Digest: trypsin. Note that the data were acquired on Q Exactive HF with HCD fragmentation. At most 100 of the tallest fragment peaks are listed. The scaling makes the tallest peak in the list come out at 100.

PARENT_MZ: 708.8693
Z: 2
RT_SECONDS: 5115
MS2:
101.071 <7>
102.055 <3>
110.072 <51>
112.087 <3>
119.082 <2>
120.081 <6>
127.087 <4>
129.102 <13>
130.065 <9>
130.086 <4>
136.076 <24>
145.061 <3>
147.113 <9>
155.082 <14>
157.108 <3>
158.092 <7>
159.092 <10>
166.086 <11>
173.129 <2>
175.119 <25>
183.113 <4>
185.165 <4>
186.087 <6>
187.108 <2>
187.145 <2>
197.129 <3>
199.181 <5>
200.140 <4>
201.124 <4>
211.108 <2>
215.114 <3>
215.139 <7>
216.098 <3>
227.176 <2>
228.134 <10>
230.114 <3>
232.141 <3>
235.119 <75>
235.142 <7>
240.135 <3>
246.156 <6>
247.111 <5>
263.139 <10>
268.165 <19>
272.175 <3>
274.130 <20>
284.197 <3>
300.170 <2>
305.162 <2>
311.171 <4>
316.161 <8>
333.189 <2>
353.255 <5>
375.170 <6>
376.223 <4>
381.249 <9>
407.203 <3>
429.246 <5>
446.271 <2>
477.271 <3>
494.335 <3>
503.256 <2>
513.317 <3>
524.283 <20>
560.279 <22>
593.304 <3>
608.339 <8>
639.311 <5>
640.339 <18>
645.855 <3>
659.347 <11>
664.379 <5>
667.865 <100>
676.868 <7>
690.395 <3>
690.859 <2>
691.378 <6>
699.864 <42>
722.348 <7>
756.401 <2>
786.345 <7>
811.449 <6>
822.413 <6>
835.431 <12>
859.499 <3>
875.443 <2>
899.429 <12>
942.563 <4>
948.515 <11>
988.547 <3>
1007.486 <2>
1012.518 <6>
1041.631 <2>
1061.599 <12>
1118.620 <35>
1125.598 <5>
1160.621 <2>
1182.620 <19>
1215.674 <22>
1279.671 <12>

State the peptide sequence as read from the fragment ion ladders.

The 2+ precursor ion, m/z 708.8693, has neutral mass 1415.724 Da.

The y series is read from the C-terminus and starts from water plus a proton (19.018):
y1 175.119: +156.101 = R
y ion 524.283: +349.164 = residues left unassigned
y ion 639.311: +115.028 = D
y ion 786.345: +147.034 = M(+15.99)
y ion 899.429: +113.084 = L/I
y ion 1012.518: +113.089 = L/I
y ion 1125.598: +113.080 = L/I
y ion 1182.620: +57.022 = G
y ion 1279.671: +97.051 = P
From the last y ion up to MH+: 137.06 = H

Combined: HPGLLLM(ox)D[gap 349.164]R. These steps give only the mass of each gap. L = Leu or Ile.

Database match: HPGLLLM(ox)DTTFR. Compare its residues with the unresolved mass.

TTF accounts for the 349.164 gap (calc. 349.164).
Calculated mass 1415.723 Da; observed 1415.724 Da.

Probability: 0.99
Peak assignments:
- 110.072: Imm-H
- 112.087: Imm-R-NH3
- 120.081: Imm-F
- 157.108: y(1)-H2O
- 158.092: y(1)-NH3
- 175.119: y(1)
- 235.119: b(2)
- 268.165: int. PGL
- 274.130: b(3)-H2O
- 284.197: int. GLL
- 305.162: y(2)-NH3
- 381.249: int. PGLL
- 494.335: int. PGLLL
- 524.283: y(4)
- 608.339: y(11)-CH4SO^2+
- 639.311: y(5)
- 640.339: y(11)^2+
- 676.868: precursor-CH4SO^2+
- 699.864: precursor-H2O^2+
- 722.348: y(6)-CH4SO
- 786.345: y(6)
- 835.431: y(7)-CH4SO
- 875.443: b(8)-H2O
- 899.429: y(7)
- 948.515: y(8)-CH4SO
- 1012.518: y(8)
- 1061.599: y(9)-CH4SO
- 1118.620: y(10)-CH4SO
- 1125.598: y(9)
- 1182.620: y(10)
- 1215.674: y(11)-CH4SO
- 1279.671: y(11)